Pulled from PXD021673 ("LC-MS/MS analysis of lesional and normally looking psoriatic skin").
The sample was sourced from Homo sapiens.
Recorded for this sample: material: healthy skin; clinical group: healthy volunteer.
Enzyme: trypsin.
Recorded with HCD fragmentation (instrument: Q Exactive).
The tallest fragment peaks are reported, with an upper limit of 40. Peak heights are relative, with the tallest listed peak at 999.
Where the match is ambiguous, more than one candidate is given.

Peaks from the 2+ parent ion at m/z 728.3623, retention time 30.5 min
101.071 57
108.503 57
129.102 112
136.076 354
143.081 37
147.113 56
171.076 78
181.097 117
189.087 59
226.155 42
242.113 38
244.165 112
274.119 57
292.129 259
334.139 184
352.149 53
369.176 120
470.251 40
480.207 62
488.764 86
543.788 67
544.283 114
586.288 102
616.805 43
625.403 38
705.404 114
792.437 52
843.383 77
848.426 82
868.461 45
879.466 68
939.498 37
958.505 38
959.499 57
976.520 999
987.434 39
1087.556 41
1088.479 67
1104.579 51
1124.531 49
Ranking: {"TSYQPSSPGRFTK": "very strong, 99%"}
PTMs: none | Elemental formula: C64H98N18O21 | Calculated monoisotopic mass: 1454.7154 Da | Precursor error: -3.7 ppm | Matched intensity: 75% | Bond coverage: 7 of 12 | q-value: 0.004 | Observed mass: 1454.710 Da
Fragment assignments:
imm Q	101.071
y1-H2O	129.102
imm Y	136.076
y1	147.113
b2-H2O	171.076
b2	189.087
internal-SPG	242.113
internal-YQ	292.129
b3-H2O	334.139
b3	352.149
internal-PSSP	369.176
b4	480.207
y9²⁺	488.764
y10-H2O²⁺	543.788
y10-NH3²⁺	544.283
y6	705.404
y7	792.437
y8	879.466
y9-H2O	958.505
y9-NH3	959.499
y9	976.520
y10-NH3	1087.556
y10	1104.579